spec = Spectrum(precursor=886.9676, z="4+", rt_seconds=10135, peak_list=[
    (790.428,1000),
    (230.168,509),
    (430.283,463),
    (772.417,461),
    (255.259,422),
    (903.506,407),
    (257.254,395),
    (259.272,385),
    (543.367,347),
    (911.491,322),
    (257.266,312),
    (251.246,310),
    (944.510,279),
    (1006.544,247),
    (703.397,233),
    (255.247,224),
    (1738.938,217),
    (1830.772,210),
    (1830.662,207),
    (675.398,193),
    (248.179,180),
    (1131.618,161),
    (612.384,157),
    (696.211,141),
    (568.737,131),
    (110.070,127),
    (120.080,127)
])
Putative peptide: (tmt)-TVLC(cam)SIIDGNENLGSQSLFSIRPSTYSK(tmt)
Match probability: 90%
Also possible: none in contention
PTMs: a TMT 6/10/11-plex tag on the N-terminus, carbamidomethylation on C4 and a TMT 6/10/11-plex tag on K28; Calculated monoisotopic mass: 3543.8649 Da; Mass error: -6.6 ppm; Cleavages seen: 7 of 27; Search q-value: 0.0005
Assignments: 911.491 y6, 430.283 b2, 543.367 b3, 703.397 b4, 790.428 b5, 903.506 b6, 1131.618 b8, 772.417 b5-H2O, 675.398 a4, 120.080 F immonium, 230.168 tag ion

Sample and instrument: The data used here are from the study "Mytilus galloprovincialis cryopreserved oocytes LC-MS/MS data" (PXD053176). organism=Mytilus galloprovincialis. Conditions of this sample: material: oocytes; multiplexed conditions: seawater control, DMSO 1.5 M, ethylene glycol 1.5 M, each cryoprotectant with flash freezing or monitored slow freezing; fraction: 7. For digestion, trypsin was used. Measured on LTQ Orbitrap Elite.